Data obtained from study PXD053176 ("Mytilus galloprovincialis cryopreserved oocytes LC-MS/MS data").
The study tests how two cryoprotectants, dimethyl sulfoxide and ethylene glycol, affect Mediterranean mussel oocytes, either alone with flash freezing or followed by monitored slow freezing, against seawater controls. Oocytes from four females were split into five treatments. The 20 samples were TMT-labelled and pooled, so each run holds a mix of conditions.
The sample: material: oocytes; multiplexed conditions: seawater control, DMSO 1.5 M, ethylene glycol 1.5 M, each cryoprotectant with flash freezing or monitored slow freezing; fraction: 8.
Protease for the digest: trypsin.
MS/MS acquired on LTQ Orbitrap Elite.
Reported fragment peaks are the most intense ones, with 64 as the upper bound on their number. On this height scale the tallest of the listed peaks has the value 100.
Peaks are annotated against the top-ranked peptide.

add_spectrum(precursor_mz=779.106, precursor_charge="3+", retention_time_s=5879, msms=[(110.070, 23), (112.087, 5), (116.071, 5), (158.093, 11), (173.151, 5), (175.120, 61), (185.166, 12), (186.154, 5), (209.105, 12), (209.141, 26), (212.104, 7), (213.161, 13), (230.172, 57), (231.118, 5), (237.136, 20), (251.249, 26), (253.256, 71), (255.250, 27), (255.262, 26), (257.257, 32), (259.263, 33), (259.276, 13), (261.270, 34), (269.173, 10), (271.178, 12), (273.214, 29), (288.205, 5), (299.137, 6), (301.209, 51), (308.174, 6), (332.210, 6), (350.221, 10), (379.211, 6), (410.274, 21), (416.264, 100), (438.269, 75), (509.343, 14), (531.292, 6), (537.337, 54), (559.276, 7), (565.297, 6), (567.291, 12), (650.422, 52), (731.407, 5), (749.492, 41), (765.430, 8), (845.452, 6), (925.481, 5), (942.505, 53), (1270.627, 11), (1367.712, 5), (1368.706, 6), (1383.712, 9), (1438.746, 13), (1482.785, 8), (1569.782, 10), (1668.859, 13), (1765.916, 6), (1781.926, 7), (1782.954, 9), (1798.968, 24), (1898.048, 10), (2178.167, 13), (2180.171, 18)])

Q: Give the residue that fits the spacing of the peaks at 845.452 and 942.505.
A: The interval measures 97.053 and matches proline (P), residue mass 97.053.

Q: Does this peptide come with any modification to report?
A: Yes; a TMT 6/10/11-plex tag on the N-terminus.

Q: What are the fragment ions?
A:
175.120  y1+ +R
288.205  y2+ +L
416.264  y4+ +GA
531.292  y5+ +D
731.407  y7+ +SI
845.452  y8+ +N
942.505  y9+ +P
1798.968  y17+
1898.048  y18+ +V
301.209  b1+ +(tmt)-A
438.269  b2+ +H
537.337  b3+ +V
269.173  b3++
650.422  b4+ +I
749.492  b5+ +V
158.093  y1-NH3+
271.178  y2-NH3+
925.481  y9-NH3+
1367.712  y13-NH3+
1438.746  y14-NH3+
1569.782  y15-NH3+
1668.859  y16-NH3+
273.214  a1+
410.274  a2+
509.343  a3+
185.166  internal VI-CO
209.141  internal HV-CO
212.104  internal PN
213.161  internal VI
231.118  internal VM
237.136  internal HV
299.137  internal PNS
350.221  internal HVI
112.087  R-NH3 immonium
230.172  whole tag
1368.706  y13-NH3+ M+1

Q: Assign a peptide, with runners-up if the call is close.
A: {"(tmt)-AHVIVMAATNRPNSIDGALR": "99%"}

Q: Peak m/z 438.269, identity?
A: m/z 438.269 is identified as b2+, representing the first 2 residues (AH), charge 1+.

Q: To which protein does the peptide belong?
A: Transitional endoplasmic reticulum ATPase (MGAL_10B073396, A0A8B6DJV9), residues 280 to 299.

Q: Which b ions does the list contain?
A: b1, b2, b3, b4 and b5.

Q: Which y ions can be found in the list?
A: y1, y2, y4, y5, y7, y8, y9, y17 and y18.